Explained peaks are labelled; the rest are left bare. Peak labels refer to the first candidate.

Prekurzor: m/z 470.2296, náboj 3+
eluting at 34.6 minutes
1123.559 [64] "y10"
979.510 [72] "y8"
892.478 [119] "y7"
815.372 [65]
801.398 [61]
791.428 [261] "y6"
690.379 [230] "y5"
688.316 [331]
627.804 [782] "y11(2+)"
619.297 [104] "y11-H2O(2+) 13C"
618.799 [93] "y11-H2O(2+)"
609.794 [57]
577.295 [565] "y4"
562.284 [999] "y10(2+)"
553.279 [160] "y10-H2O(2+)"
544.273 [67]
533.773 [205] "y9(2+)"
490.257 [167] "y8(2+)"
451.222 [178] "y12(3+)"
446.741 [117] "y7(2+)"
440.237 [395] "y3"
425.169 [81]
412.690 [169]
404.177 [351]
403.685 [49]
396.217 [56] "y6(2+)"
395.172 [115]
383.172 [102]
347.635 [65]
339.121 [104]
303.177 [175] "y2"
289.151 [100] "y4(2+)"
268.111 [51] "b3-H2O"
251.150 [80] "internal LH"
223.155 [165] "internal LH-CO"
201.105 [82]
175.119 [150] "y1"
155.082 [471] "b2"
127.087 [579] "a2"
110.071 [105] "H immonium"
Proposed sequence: GPMGSSTTLHHQR
Confidence: 99%
Mods: none; Elemental formula: C57H93N21O19S; Calculated monoisotopic mass: 1407.6677 Da; Precursor mass error: -0.5 ppm; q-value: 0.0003; From protein: Target of rapamycin complex 1 subunit TCO89 (TCO89, Q08921); Precursor neutral mass: 1407.667 Da; Residues whose order the peaks leave open: none

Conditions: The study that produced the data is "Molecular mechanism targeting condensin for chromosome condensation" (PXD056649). In terms of species, the sample is from Saccharomyces cerevisiae. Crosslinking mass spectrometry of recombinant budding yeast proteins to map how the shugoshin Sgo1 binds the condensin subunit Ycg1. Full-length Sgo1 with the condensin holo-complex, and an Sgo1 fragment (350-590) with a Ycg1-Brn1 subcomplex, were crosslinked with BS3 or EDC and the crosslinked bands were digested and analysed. Purified proteins crosslinked with BS3 (or EDC/NHS), resolved by SDS-PAGE, bands reduced, alkylated, digested with GluC plus trypsin or trypsin only; EASY-Spray 50 cm C18 nanoLC, Orbitrap Fusion Lumos, high/high MS and MS2 in Orbitrap. The sample: material: recombinant full-length Sgo1 with condensin holo-complex; treatment: BS3 crosslinking; extract: gel band, GluC then trypsin digest. Enzyme used for proteolysis: trypsin. Mass spectrometer: Orbitrap Fusion Lumos.